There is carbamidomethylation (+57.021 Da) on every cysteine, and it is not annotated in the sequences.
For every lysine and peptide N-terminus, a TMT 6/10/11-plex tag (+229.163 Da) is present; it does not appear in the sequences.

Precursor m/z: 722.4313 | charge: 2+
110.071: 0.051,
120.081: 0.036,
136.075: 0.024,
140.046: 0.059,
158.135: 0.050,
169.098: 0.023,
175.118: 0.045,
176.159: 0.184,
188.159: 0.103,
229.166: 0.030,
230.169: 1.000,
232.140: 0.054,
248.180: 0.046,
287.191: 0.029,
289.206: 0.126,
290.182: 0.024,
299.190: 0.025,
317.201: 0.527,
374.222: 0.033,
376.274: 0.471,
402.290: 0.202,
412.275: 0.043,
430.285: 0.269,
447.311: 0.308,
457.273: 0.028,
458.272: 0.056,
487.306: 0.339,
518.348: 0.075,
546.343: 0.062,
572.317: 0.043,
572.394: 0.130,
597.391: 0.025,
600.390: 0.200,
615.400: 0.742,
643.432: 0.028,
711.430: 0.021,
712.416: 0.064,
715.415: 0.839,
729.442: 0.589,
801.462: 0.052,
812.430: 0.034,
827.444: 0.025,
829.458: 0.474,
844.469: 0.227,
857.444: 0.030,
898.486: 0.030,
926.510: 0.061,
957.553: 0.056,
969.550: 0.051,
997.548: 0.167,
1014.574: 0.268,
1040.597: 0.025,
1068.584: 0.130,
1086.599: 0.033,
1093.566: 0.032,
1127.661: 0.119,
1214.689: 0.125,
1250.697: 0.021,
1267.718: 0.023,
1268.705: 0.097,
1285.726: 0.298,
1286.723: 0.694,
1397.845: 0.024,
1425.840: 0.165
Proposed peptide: SIGIDNPAAK
Match confidence: confident, 99%
Share of listed intensity explained: 75%
Bond coverage: 9 of 9
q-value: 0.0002
Source protein: T-complex protein 1 subunit beta (NEMVEDRAFT_v1g191440, A7SMT1)
Protein positions: 71-80
Measured neutral mass: 1442.848 Da
Assignments:
- 169.098: PA internal
- 230.169: whole tag
- 289.206: a1
- 317.201: b1
- 376.274: y1
- 402.290: a2
- 412.275: b2-H2O
- 430.285: b2
- 447.311: y2
- 487.306: b3
- 518.348: y3
- 572.394: a4
- 597.391: y4-H2O
- 600.390: b4
- 615.400: y4
- 712.416: y5-NH3
- 715.415: b5
- 729.442: y5
- 801.462: a6
- 812.430: b6-NH3
- 827.444: y6-NH3
- 829.458: b6
- 844.469: y6
- 926.510: b7
- 957.553: y7
- 969.550: a8
- 997.548: b8
- 1014.574: y8
- 1040.597: a9
- 1068.584: b9
- 1127.661: y9

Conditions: organism=Nematostella vectensis. Conditions of this sample: material: decellularized mesoglea (extracellular matrix). Digestion was done with trypsin. MS/MS acquired on Q Exactive.